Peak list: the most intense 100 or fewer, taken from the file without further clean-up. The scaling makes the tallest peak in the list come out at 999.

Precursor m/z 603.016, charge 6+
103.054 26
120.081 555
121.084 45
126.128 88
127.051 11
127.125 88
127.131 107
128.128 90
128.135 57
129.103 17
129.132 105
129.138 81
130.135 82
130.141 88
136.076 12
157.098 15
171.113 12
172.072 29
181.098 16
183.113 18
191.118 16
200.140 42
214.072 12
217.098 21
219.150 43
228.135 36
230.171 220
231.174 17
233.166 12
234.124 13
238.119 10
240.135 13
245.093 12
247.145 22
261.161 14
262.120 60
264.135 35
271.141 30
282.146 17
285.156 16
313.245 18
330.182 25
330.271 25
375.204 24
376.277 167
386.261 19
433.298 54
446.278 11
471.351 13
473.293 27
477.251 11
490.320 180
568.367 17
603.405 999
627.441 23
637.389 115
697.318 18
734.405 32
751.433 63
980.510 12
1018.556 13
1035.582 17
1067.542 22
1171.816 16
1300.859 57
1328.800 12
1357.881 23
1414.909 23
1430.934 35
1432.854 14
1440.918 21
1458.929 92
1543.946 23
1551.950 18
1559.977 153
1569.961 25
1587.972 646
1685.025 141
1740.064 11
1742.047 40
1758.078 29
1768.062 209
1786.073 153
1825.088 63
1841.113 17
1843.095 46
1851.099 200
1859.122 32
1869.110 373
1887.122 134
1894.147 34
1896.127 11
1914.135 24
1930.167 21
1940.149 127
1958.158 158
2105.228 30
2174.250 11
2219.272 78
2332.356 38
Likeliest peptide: (tmt)-K(tmt)QK(tmt)VEGTEPTTAFNLFVGNLNFNK(tmt)
ID confidence: 0.99
Alternative assignments: none close
Modified residues: a TMT 6/10/11-plex tag on the N-terminus, a TMT 6/10/11-plex tag on K1, a TMT 6/10/11-plex tag on K3 and a TMT 6/10/11-plex tag on K24
Explained intensity: 72%
Backbone bonds with an ion: 17 of 23
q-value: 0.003
Observed mass: 3612.052 Da
Stretches of unproven order: K1-V4, F16-V17, G18-L20
Assignments:
1587.972 → b8
120.081 → immonium F
1869.110 → b11-H2O
230.171 → tag ion
1768.062 → b10-H2O
490.320 → y2
376.277 → y1
1958.158 → b12
1786.073 → b10
1559.977 → a8
1685.025 → b9
1887.122 → b11
1940.149 → b12-H2O
637.389 → y3
127.131 → reporter
129.132 → reporter
1458.929 → b7
128.128 → reporter
126.128 → reporter
130.141 → reporter
127.125 → reporter
130.135 → reporter
129.138 → reporter
2219.272 → b14
751.433 → y4
262.120 → internal-FN
128.135 → reporter
1300.859 → b5
121.084 → immonium F M+1
219.150 → internal-FV-CO
200.140 → internal-NL-CO
2332.356 → b15
228.135 → internal-NL
1430.934 → a7
734.405 → y4-NH3
1859.122 → a11
2105.228 → b13
271.141 → internal-VGN
1758.078 → a10
172.072 → internal-GN
473.293 → y2-NH3
1569.961 → b8-H2O
375.204 → internal-FNL
1357.881 → b6
247.145 → internal-FV
1930.167 → a12
1440.918 → b7-H2O
1035.582 → y7
231.174 → tag ion M+1
129.103 → internal-VG-CO
1171.816 → b4
285.156 → internal-GNL
157.098 → internal-VG
261.161 → internal-LF
234.124 → internal-FN-CO
1018.556 → y7-NH3
233.166 → internal-LF-CO

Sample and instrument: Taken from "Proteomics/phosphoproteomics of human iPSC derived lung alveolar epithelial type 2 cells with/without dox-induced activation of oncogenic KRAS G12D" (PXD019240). The sample originates from Homo sapiens. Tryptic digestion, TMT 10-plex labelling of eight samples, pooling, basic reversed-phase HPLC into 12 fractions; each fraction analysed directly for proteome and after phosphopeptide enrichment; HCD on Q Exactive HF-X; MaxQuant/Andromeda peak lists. Sample conditions: strain: iPSC line with NKX2-1 GFP and SFTPC tdTomato reporters; material: iPSC-derived alveolar epithelial type 2 cells; genotype: doxycycline-inducible KRAS G12D in AAVS1; extract: whole proteome; tmt mix: doxycycline vs vehicle. Protein cleavage by trypsin. Data were collected on Q Exactive HF-X. Charge deconvolution was applied to those fragments whose charge was readable.